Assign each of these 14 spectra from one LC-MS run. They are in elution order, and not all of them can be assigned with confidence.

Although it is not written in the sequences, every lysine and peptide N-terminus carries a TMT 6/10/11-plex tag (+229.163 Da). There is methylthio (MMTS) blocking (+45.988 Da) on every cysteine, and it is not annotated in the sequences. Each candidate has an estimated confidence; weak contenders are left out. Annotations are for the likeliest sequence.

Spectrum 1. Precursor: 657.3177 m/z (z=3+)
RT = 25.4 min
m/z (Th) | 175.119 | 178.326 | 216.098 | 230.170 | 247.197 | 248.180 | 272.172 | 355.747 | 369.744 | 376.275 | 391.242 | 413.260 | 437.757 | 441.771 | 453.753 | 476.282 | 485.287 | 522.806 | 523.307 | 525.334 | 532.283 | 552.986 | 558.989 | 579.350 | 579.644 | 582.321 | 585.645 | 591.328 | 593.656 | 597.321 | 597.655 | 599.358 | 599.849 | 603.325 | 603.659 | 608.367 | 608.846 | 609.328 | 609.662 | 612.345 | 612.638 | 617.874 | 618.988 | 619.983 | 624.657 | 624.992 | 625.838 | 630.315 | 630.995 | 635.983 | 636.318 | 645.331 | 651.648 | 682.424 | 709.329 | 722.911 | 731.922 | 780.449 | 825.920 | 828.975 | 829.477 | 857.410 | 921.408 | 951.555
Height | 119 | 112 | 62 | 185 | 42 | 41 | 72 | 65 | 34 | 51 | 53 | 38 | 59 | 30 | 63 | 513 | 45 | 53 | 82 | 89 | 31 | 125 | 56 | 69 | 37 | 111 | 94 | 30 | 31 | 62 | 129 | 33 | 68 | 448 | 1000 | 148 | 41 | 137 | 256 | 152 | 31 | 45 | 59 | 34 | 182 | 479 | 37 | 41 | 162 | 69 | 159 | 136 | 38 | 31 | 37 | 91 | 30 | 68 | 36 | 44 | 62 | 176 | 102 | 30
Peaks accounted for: 175.12 = y1+ +R, 709.33 = y6+, 921.41 = y8+ +PD, 369.74 = b5++, 413.26 = b6++ +S, 441.77 = b7++ +G, 645.33 = y6-CH4SO+, 857.41 = y8-CH4SO+, 525.33 = b3-NH3+, 951.56 = b8-H3PO4+, 476.28 = b8-H3PO4++, 582.32 = b10-H3PO4++, 625.84 = b11-H3PO4++, 624.66 = precursor-H3PO4+++, 635.98 = precursor-CH4SO+++, 230.17 = intact tag
Likeliest peptide: VRGPVSGS(ph)PDSM(ox)NVSR, 0.90

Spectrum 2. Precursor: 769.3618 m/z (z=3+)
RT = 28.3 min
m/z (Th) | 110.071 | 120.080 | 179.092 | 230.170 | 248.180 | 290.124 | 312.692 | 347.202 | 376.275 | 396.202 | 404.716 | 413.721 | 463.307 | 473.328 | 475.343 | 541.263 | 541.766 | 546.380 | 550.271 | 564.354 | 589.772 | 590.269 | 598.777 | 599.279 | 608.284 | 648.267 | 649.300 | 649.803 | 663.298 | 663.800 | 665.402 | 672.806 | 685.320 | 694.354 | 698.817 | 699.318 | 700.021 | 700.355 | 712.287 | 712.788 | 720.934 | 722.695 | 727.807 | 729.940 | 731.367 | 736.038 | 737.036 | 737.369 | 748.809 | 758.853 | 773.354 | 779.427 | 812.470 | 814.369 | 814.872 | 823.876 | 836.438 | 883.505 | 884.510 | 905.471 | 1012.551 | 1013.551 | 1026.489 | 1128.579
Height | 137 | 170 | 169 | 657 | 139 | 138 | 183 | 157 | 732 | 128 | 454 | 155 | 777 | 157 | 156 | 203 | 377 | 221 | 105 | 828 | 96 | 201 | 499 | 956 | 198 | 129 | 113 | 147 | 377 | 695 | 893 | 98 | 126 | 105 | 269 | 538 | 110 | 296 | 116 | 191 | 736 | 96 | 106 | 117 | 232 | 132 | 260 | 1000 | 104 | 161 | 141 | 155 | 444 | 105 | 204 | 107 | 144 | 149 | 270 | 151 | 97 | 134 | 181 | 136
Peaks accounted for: 376.28 = y1+ +K, 463.31 = y2+ +S, 564.35 = y3+ +T, 665.40 = y4+ +T, 812.47 = y5+ +F, 883.51 = y6+ +A, 1012.55 = y7+ +E, 312.69 = b3++ +RTH, 712.29 = b10++, 347.20 = b4-H3PO4++, 404.72 = b5-H3PO4++, 541.26 = b8-H3PO4++, 598.78 = b9-H3PO4++, 663.30 = b10-H3PO4++, 698.82 = b11-H3PO4++, 110.07 = H immonium, 120.08 = F immonium, 230.17 = intact tag, 712.79 = b10++ 13C
Likeliest peptide: RTHS(ph)DASDDEAFTTSK, 0.95

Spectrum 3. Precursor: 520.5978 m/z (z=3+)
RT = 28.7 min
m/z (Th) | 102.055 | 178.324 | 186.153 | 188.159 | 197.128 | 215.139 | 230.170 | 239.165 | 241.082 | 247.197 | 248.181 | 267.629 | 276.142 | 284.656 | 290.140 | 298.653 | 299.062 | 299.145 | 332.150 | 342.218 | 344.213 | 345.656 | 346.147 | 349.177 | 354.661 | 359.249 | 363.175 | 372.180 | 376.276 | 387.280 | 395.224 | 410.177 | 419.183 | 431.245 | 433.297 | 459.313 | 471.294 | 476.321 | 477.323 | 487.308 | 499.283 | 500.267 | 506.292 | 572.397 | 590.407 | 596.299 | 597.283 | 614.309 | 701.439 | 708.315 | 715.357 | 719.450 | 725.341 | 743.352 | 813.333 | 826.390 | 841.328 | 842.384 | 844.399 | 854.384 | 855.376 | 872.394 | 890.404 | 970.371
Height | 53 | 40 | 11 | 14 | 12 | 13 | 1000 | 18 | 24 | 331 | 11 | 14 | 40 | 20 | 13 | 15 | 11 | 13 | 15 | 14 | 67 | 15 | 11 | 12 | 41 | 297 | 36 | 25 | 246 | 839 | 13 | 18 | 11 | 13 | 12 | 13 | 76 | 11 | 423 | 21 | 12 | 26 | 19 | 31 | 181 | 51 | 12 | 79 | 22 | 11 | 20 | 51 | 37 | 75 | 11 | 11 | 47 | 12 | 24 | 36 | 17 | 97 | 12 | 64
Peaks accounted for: 376.28 = y1+ +K, 477.32 = y2+ +T, 239.17 = y2++, 590.41 = y3+ +L, 719.45 = y4+ +E, 344.21 = b1+ +N, 431.25 = b2+ +S, 841.33 = b5+ +S(ph)NE, 970.37 = b6+ +E, 359.25 = y1-NH3+, 459.31 = y2-H2O+, 572.40 = y3-H2O+, 701.44 = y4-H2O+, 500.27 = b3-H3PO4+, 614.31 = b4-H3PO4+, 743.35 = b5-H3PO4+, 872.39 = b6-H3PO4+, 813.33 = a5+, 102.06 = E immonium, 230.17 = intact tag
Likeliest peptide: NSS(ph)NEELTK, 0.95

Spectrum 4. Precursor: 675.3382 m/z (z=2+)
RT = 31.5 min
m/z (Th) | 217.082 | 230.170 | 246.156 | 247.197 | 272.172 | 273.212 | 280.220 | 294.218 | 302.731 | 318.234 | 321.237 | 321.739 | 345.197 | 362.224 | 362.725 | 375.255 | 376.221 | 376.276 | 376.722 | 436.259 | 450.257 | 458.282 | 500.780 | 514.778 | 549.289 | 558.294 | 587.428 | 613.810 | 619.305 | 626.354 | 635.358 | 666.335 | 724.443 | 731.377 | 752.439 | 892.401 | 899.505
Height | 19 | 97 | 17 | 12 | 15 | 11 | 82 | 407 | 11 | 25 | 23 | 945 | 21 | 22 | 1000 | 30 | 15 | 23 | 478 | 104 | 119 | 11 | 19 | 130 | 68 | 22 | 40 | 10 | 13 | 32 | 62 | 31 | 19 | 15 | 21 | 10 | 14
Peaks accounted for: 376.28 = y1+ +K, 619.31 = y2+ +Y(ph), 892.40 = y5+ +ASD, 345.20 = b1+ +D, 458.28 = b2+ +I, 731.38 = b5+ +ASD, 626.35 = precursor-H3PO4++, 666.34 = precursor-H2O++, 230.17 = intact tag
Likeliest peptide: DIASDY(ph)K, 0.90

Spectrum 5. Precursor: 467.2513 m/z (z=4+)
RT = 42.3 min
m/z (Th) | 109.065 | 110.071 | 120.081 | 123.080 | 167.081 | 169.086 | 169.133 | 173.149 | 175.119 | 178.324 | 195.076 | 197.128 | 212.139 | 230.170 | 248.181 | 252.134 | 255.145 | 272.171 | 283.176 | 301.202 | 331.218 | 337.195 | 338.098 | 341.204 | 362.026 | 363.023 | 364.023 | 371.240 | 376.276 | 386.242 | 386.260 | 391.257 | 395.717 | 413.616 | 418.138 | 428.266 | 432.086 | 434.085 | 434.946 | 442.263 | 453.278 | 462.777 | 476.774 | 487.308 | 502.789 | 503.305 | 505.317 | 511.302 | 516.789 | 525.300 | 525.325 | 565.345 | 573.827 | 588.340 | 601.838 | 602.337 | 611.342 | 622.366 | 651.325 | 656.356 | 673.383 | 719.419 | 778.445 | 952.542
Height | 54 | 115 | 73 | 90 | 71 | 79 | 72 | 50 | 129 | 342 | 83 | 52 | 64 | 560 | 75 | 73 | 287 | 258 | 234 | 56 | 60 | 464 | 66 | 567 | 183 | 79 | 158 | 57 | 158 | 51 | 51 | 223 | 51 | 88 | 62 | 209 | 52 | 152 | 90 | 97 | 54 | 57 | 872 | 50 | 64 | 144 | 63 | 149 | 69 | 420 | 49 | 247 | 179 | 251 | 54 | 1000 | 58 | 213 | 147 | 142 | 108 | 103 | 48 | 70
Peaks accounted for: 175.12 = y1+ +R, 272.17 = y2+ +P, 371.24 = y3+ +V, 565.35 = y5+ +PP, 283.18 = y5++, 622.37 = y6+ +G, 719.42 = y7+ +P, 331.22 = b1+ +T, 673.38 = b4+ +ARD, 337.20 = b4++, 442.26 = b6++ +PI, 651.33 = b10++, 255.15 = y2-NH3+, 656.36 = b4-NH3+, 952.54 = b7-H3PO4+, 476.77 = b7-H3PO4++, 525.30 = b8-H3PO4++, 573.83 = b9-H3PO4++, 602.34 = b10-H3PO4++, 169.13 = PV-CO internal, 197.13 = PV internal, 252.13 = PPG internal, 230.17 = intact tag
Likeliest peptide: TARDPIS(ph)PPGPPVPR, 0.99

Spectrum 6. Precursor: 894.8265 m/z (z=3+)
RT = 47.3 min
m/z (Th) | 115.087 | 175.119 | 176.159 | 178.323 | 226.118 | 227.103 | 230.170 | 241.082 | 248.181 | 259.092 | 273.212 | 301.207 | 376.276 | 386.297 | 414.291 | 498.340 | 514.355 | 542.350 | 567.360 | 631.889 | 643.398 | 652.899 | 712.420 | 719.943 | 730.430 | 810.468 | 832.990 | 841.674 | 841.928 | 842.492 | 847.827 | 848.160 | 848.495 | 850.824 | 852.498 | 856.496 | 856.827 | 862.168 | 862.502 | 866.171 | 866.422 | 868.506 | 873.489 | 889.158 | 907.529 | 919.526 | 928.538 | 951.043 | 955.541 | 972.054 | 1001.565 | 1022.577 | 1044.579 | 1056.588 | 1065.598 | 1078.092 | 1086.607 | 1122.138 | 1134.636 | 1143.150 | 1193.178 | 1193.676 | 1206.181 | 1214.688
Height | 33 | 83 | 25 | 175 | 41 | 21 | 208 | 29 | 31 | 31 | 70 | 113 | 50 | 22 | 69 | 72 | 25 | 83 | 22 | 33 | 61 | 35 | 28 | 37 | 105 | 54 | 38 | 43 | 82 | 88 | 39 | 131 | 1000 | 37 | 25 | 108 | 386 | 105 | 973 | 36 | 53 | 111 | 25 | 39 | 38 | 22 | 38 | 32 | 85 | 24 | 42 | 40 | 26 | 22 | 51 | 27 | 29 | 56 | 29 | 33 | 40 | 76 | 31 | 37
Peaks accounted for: 175.12 = y1+ +R, 498.34 = y4+ +PLI, 301.21 = b1+ +A, 414.29 = b2+ +L, 542.35 = b3+ +Q, 643.40 = b4+ +T, 730.43 = b5+ +S, 955.54 = b7+ +PQ, 567.36 = y5-H3PO4+, 1056.59 = y8-H2O+, 652.90 = y12-H3PO4++, 712.42 = b5-H2O+, 1134.64 = b9-NH3+, 273.21 = a1+, 386.30 = a2+, 514.36 = a3+, 862.17 = precursor-H3PO4+++, 889.16 = precursor-NH3+++, 230.17 = intact tag
Likeliest peptide: ALQTSPQPVEGTGLPRRS(ph)PLIR, 0.85

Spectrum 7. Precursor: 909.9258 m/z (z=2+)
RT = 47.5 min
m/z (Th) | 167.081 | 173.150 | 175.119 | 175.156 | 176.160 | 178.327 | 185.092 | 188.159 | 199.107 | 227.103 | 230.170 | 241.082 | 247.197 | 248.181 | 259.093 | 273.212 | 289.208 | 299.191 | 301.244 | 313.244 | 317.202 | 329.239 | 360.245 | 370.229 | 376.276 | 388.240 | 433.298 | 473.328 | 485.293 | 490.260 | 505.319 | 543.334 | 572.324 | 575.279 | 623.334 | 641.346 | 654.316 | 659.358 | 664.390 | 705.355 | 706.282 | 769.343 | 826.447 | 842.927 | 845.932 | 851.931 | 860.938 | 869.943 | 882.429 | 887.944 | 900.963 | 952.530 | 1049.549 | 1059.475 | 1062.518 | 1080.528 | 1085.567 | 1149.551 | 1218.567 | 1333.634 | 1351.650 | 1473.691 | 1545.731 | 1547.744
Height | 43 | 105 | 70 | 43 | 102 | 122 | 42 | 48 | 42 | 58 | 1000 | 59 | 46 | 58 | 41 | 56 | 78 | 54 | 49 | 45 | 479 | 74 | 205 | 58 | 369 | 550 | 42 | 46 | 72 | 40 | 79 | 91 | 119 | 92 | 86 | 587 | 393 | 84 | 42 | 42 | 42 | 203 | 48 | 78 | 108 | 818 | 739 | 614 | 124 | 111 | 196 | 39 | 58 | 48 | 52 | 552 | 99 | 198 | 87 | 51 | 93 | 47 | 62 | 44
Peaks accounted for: 376.28 = y1+ +K, 505.32 = y2+ +E, 654.32 = y3+ +C, 769.34 = y4+ +D, 882.43 = y5+ +L, 1080.53 = y7+ +PT, 317.20 = b1+ +S, 388.24 = b2+ +A, 485.29 = b3+ +P, 572.32 = b4+ +S, 1062.52 = y7-H2O+, 1149.55 = y8-H3PO4+, 575.28 = y8-H3PO4++, 1333.63 = y10-H3PO4+, 370.23 = b2-H2O+, 641.35 = b5-H3PO4+, 952.53 = b8-H3PO4+, 289.21 = a1+, 360.25 = a2+, 860.94 = precursor-H3PO4++, 167.08 = PS-H2O internal, 185.09 = PS internal, 199.11 = PT internal, 230.17 = intact tag
Likeliest peptide: SAPSS(ph)PTLDCEK, 0.98

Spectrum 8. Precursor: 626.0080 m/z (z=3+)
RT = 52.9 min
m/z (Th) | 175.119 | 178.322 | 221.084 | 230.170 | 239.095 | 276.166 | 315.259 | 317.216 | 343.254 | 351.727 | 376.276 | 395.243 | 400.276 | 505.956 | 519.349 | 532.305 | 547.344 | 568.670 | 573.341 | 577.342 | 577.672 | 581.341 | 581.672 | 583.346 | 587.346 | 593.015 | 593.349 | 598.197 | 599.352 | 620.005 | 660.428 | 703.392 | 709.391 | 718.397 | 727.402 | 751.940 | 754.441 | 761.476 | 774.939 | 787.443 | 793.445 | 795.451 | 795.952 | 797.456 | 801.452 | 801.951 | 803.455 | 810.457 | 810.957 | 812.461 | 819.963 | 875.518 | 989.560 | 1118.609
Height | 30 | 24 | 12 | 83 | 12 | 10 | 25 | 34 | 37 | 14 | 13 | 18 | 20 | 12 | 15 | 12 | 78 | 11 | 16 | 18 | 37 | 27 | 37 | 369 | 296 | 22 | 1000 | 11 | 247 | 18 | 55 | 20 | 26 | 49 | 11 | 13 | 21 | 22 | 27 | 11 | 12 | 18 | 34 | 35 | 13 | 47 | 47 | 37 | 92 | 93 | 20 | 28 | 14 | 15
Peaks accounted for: 175.12 = y1+ +R, 276.17 = y2+ +T, 317.22 = y3++ +K, 343.25 = b1+ +L, 400.28 = b2+ +G, 547.34 = b3+ +F, 660.43 = b4+ +I, 761.48 = b5+ +T, 875.52 = b6+ +N, 989.56 = b7+ +N, 351.73 = y4-H3PO4++, 395.24 = y5-H3PO4++, 1118.61 = y8-H3PO4+, 718.40 = y11-H3PO4++, 751.94 = b10-H3PO4++, 315.26 = a1+, 519.35 = a3+, 593.35 = precursor-H3PO4+++, 620.01 = precursor-H2O+++, 230.17 = intact tag
Likeliest peptide: LGFITNNSS(ph)KTR, 0.85; or LGFITNNS(ph)SKTR, 0.10

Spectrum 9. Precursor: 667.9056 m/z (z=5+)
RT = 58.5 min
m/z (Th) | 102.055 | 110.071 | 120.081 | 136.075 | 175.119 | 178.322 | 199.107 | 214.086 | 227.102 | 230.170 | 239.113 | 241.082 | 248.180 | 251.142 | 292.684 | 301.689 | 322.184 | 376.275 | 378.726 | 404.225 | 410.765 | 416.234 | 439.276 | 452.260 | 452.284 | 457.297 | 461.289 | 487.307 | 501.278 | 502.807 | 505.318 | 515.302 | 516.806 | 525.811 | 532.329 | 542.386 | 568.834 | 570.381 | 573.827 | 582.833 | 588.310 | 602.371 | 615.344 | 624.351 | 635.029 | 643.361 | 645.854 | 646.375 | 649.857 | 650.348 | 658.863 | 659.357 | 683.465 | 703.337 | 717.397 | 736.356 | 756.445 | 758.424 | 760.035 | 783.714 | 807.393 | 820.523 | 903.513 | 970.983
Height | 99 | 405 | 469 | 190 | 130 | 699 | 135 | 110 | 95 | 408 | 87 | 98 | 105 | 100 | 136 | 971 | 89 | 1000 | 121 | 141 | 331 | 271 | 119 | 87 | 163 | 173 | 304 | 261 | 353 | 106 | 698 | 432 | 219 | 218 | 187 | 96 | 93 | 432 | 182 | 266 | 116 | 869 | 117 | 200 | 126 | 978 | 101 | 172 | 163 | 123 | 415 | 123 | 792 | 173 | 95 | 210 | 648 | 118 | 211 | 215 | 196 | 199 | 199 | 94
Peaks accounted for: 376.28 = y1+ +K, 505.32 = y2+ +E, 602.37 = y3+ +P, 301.69 = y3++, 717.40 = y4+ +D, 416.23 = b2+ +AD, 515.30 = b3+ +V, 643.36 = b4+ +Q, 756.45 = b5+ +L, 903.51 = b6+ +F, 292.68 = y3-H2O++, 487.31 = a3+, 199.11 = PE-CO internal, 227.10 = PE internal, 102.06 = E immonium, 110.07 = H immonium, 120.08 = F immonium, 136.08 = Y immonium, 230.17 = intact tag
Likeliest peptide: ADVQLFM(ox)ADDAYSHHSGVDY(ph)ADPEK, 0.45; or ADVQLFM(ox)ADDAYSHHS(ph)GVDYADPEK, 0.20; or ADVQLFM(ox)ADDAY(ph)SHHSGVDYADPEK, 0.15; or ADVQLFM(ox)ADDAYS(ph)HHSGVDYADPEK, 0.15

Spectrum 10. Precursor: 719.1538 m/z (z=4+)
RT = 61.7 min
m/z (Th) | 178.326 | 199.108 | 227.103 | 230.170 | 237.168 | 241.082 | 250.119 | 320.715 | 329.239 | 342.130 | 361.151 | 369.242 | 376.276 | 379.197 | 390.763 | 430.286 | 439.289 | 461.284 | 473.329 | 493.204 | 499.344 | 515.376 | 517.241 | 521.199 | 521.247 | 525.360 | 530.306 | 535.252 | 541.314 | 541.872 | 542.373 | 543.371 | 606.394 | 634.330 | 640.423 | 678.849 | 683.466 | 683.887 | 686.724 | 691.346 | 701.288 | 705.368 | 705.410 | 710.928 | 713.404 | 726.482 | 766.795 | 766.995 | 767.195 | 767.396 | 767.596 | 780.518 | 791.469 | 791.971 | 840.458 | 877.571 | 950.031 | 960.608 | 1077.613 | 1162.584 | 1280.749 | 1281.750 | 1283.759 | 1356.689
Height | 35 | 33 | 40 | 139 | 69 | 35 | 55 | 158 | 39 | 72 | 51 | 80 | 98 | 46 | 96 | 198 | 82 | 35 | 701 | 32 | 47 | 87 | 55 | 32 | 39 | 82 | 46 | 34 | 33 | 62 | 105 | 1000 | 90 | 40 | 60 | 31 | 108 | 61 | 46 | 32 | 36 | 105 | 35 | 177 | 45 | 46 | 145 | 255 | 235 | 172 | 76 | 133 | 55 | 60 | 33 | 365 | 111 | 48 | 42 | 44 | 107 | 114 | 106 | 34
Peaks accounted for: 376.28 = y1+ +K, 473.33 = y2+ +P, 237.17 = y2++, 683.47 = y4+ +PI, 780.52 = y5+ +P, 390.76 = y5++, 877.57 = y6+ +P, 439.29 = y6++, 840.46 = y13++, 329.24 = b1+ +V, 430.29 = b2+ +T, 543.37 = b3+ +I, 640.42 = b4+ +P, 960.61 = y7-H3PO4+, 791.47 = y13-H3PO4++, 525.36 = b3-H2O+, 1077.61 = b9-H2O+, 950.03 = b17-H3PO4++, 515.38 = a3+, 379.20 = PPPS internal, 230.17 = intact tag, 791.97 = y13-H3PO4++ 13C
Likeliest peptide: VTIPPPSSSVAISNHVT(ph)PPPIPK, 0.80; or VTIPPPSSSVAIS(ph)NHVTPPPIPK, 0.15

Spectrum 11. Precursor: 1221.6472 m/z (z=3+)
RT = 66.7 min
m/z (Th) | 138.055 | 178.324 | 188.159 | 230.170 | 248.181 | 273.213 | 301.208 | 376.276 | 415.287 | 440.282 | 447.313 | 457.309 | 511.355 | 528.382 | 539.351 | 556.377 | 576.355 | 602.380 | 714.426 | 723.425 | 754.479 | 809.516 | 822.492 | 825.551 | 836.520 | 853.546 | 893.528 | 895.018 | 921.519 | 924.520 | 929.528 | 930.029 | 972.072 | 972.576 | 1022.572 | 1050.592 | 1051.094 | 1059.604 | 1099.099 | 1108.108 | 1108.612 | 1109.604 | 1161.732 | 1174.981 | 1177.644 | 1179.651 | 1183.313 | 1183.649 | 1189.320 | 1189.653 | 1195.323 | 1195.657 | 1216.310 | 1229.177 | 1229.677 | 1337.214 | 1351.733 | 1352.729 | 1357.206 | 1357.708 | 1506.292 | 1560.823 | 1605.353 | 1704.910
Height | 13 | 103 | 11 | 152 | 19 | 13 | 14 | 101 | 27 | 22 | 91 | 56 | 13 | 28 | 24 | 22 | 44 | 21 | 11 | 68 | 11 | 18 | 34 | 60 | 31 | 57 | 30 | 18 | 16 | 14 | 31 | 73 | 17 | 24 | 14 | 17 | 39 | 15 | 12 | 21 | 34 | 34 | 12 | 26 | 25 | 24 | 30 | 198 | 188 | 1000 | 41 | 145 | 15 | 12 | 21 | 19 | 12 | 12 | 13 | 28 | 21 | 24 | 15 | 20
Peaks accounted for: 376.28 = y1+ +K, 447.31 = y2+ +A, 576.36 = y3+ +E, 723.43 = y4+ +F, 822.49 = y5+ +V, 893.53 = y6+ +A, 1022.57 = y7+ +E, 1109.60 = y8+ +S, 1351.73 = y10+ +LE, 301.21 = b1+ +A, 457.31 = b2+ +R, 556.38 = b3+ +V, 754.48 = b5+ +PT, 853.55 = b6+ +V, 602.38 = b9++ +PPR, 895.02 = b16++, 440.28 = b2-NH3+, 539.35 = b3-NH3+, 836.52 = b6-NH3+, 714.43 = b12-NH3++, 929.53 = b17-H3PO4++, 1050.59 = b19-H3PO4++, 273.21 = a1+, 528.38 = a3+, 825.55 = a6+, 230.17 = intact tag, 1051.09 = b19-H3PO4++ 13C, 1352.73 = y10+ 13C
Likeliest peptide: ARVPTVPPRPGSSLSGS(ph)IENLESEAVFEAK, 0.85; or ARVPTVPPRPGSSLS(ph)GSIENLESEAVFEAK, 0.05

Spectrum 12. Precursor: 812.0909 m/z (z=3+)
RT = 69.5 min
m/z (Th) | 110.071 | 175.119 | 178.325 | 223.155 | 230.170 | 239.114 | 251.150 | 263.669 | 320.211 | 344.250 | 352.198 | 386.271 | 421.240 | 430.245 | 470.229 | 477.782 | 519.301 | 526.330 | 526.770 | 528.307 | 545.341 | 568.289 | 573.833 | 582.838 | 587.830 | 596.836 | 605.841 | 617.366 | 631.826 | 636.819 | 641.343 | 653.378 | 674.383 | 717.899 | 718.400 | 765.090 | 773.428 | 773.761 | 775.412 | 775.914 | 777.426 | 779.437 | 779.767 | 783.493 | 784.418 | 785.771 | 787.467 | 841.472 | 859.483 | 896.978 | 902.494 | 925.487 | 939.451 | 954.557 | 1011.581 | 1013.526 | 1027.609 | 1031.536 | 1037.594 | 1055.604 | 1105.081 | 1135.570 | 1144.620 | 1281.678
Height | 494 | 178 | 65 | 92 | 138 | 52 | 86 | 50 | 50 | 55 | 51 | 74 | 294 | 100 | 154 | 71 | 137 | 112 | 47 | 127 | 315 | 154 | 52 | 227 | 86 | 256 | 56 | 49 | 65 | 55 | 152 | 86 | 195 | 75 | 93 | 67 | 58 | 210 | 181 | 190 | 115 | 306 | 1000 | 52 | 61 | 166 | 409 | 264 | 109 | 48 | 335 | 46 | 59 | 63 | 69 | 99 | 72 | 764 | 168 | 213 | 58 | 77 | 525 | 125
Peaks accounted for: 175.12 = y1+ +R, 545.34 = y5+, 674.38 = y6+ +E, 787.47 = y7+ +I, 902.49 = y8+ +D, 1031.54 = y9+ +E, 1144.62 = y10+ +L, 1281.68 = y11+ +H, 641.34 = y11++, 386.27 = b1+ +R, 939.45 = b6+, 470.23 = b6++, 526.77 = b7++ +L, 1013.53 = y9-H2O+, 896.98 = y16-H2O++, 526.33 = b3-H3PO4+, 263.67 = b3-H3PO4++, 320.21 = b4-H3PO4++, 841.47 = b6-H3PO4+, 421.24 = b6-H3PO4++, 954.56 = b7-H3PO4+, 477.78 = b7-H3PO4++, 1055.60 = b8-H3PO4+, 1135.57 = b8-H2O+, 568.29 = b8-H2O++, 596.84 = b9-H3PO4++, 636.82 = b9-H2O++, 653.38 = b10-H3PO4++, 717.90 = b11-H3PO4++, 775.41 = b12-H3PO4++, 779.44 = precursor-H3PO4+++, 223.16 = HL-CO internal, 239.11 = TH internal, 251.15 = HL internal, 352.20 = LTH internal, 110.07 = H immonium, 230.17 = intact tag, 718.40 = b11-H3PO4++ 13C, 775.91 = b12-H3PO4++ 13C
Likeliest peptide: RAS(ph)LSDLTHLEDIEGLTVR, 0.98

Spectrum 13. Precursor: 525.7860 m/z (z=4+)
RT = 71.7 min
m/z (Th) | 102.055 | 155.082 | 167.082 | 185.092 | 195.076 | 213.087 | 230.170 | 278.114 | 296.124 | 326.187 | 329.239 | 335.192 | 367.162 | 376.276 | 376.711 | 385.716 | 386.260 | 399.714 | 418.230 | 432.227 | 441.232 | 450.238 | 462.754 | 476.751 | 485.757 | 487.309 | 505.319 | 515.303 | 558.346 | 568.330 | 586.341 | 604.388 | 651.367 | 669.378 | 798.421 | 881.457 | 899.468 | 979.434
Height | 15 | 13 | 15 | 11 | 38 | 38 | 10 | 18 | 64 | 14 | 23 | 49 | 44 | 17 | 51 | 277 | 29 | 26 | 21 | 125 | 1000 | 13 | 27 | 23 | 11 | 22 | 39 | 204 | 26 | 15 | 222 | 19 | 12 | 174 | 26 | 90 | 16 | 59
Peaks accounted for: 376.28 = y1+ +K, 505.32 = y2+ +E, 604.39 = y3+ +V, 329.24 = b1+ +V, 386.26 = b2+ +G, 515.30 = b3+ +E, 586.34 = b4+ +A, 568.33 = b4-H2O+, 669.38 = b5-H3PO4+, 798.42 = b6-H3PO4+, 899.47 = b7-H3PO4+, 979.43 = b7-H2O+, 487.31 = a3+, 558.35 = a4+, 102.06 = E immonium, 230.17 = intact tag
Likeliest peptide: VGEAT(ph)ETALTTLVEK, 0.99

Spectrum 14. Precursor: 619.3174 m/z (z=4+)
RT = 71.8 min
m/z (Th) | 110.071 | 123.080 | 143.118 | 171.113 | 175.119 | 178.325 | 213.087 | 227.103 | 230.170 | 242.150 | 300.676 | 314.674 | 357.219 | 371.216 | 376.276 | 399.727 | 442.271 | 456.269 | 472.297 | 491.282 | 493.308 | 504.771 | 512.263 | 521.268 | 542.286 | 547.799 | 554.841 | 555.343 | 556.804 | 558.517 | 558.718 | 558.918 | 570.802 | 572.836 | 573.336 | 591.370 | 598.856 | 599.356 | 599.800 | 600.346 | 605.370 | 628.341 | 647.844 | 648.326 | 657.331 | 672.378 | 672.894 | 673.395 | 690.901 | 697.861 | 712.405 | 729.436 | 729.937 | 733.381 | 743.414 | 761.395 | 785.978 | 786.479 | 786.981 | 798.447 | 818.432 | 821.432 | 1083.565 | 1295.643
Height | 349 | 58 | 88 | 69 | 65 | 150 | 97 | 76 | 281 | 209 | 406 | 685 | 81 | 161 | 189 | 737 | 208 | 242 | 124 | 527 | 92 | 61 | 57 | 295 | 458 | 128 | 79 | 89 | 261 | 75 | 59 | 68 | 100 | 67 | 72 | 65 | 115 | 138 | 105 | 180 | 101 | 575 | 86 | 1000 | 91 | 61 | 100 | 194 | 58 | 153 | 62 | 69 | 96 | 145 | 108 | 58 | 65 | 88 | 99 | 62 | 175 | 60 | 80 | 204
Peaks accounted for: 175.12 = y1+ +R, 491.28 = b3+ +GFG, 628.34 = b4+ +H, 314.67 = b4++, 371.22 = b5++ +I, 798.45 = b6+ +G, 399.73 = b6++, 456.27 = b7++ +I, 821.43 = y5-H3PO4+, 1083.57 = y7-H3PO4+, 542.29 = y7-H3PO4++, 599.80 = y8-H3PO4++, 1295.64 = y9-H3PO4+, 648.33 = y9-H3PO4++, 697.86 = y10-H3PO4++, 733.38 = y11-H3PO4++, 818.43 = y13-H3PO4++, 600.35 = a4+, 143.12 = IG-CO internal, 171.11 = IG internal, 213.09 = PD internal, 242.15 = GIA internal, 110.07 = H immonium, 230.17 = intact tag
Likeliest peptide: GFGHIGIAVPDVYS(ph)ACKR, 0.99

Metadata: The analysed material came from Mus musculus. Conditions of this sample: strain: C57BL/6J; material: quadriceps muscle; extract: TiO2 phosphopeptide enrichment (acetyl-lysine flow-through); sex: male; mixed groups: young, aged, aged + Corylin, pooled reference. Proteins were proteolysed with trypsin. Instrument used: Orbitrap Fusion Lumos.